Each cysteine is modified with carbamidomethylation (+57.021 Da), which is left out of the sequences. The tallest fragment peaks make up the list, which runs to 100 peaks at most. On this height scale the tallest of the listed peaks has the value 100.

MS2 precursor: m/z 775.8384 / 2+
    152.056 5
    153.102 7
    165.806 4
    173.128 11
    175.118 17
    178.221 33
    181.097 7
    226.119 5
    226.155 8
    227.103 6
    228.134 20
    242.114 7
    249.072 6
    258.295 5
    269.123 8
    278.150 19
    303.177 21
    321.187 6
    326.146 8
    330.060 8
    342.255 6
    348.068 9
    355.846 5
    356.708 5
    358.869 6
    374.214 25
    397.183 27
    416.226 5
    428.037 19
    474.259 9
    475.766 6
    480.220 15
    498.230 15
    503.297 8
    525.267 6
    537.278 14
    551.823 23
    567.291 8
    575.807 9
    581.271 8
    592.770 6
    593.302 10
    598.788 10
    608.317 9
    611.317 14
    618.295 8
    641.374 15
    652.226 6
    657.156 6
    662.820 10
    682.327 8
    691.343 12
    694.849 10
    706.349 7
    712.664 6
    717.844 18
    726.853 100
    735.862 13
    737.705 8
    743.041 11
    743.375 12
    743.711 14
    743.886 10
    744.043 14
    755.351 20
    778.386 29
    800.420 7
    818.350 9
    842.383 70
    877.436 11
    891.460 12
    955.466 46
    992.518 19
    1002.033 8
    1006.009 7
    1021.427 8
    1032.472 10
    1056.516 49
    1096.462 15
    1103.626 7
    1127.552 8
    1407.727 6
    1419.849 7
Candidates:
  AGAGS[Phospho]ATLSM[Oxidation]AYAGAR, 99%
Chemical formula: C60H100N19O25PS | Intensity explained: 47% | Bond coverage: 10 of 15 | From protein: Malate dehydrogenase, mitochondrial (Mdh2, P08249) | Position in protein: 242-257 | Observed mass: 1549.662 Da
Peak identities: y1 175.12, y3 303.18, b5-H3PO4 326.15, y4 374.21, b6-H3PO4 397.18, b7-H3PO4 498.23, y5 537.28, y12-H3PO4^2 598.79, y6 608.32, b8-H3PO4 611.32, y14-H3PO4^2 662.82, y7-CH4SO 691.34, p-H3PO4^2 726.85, y7 755.35, y8-CH4SO 778.39, y8 842.38, y9-CH4SO 891.46, y9 955.47, y10-CH4SO 992.52, y10 1056.52, y11 1127.55

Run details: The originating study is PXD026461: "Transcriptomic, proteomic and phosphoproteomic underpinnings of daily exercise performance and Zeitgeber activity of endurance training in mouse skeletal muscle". Species of origin: Mus musculus.